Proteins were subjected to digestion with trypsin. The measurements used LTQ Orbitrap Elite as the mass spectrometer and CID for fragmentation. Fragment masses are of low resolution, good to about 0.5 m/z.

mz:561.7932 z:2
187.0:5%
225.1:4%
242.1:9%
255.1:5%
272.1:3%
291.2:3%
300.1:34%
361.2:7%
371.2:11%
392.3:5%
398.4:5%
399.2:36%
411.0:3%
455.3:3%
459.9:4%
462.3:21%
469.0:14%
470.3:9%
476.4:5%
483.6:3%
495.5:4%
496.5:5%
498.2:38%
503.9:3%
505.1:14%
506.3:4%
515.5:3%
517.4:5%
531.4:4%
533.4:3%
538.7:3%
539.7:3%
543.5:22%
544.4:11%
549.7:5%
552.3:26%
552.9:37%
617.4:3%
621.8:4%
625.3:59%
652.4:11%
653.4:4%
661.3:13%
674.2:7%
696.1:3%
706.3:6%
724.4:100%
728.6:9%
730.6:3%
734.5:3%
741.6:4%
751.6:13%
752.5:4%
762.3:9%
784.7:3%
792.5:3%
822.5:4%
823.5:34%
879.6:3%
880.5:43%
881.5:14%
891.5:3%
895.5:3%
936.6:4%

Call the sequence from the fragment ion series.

Precursor at m/z 561.7932 and 2+, hence neutral mass 1121.572 Da.

y ions in order from the C-terminus, measured from water plus a proton (19.018):
y? 361.2: +342.2 = a gap, perhaps R + W
y? 462.3: +101.1 = T
y? 625.3: +163.0 = Y
y? 724.4: +99.1 = V
y? 823.5: +99.1 = V
y? 936.6: +113.1 = L/I
Beyond the last y ion, up to the whole peptide (MH+): 186.0 = a gap, perhaps W, or A + D, or E + G, or S + V

We read the b series from the N-terminus, starting from a proton (1.007):
b? 187.0: +186.0 = a gap, perhaps W, or A + D, or E + G, or S + V
b? 300.1: +113.1 = L/I
b? 399.2: +99.1 = V
b? 498.2: +99.0 = V
b? 661.3: +163.1 = Y
b? 762.3: +101.0 = T
b? 891.5: +129.2 = E
Step from the final b ion to the whole peptide (MH+ - H2O): 213.1 = a gap, perhaps G + R, or N + V

Together the steps give [186.0 Da]LVVYTE[213.1 Da], with each open stretch written as its mass. Any L could be I.

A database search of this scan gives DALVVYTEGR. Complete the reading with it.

Gap 186.0 -> DA (186.064)
Gap 213.1 -> GR (213.123)
The whole peptide comes to 1121.572 Da, against 1121.572 measured.

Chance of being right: 99%
Peaks accounted for: y6 at 724.4; y5 at 625.3; b5 at 498.2; prec-H2O²⁺ at 552.9; b4 at 399.2; b3 at 300.1; y7 at 823.5; y4 at 462.3; y8²⁺ at 469.0; b6 at 661.3; a4 at 371.2; a5 at 470.3; b7 at 762.3; y3 at 361.2; y6-H2O at 706.3; b2 at 187.0; y8 at 936.6; a3 at 272.1; b8 at 891.5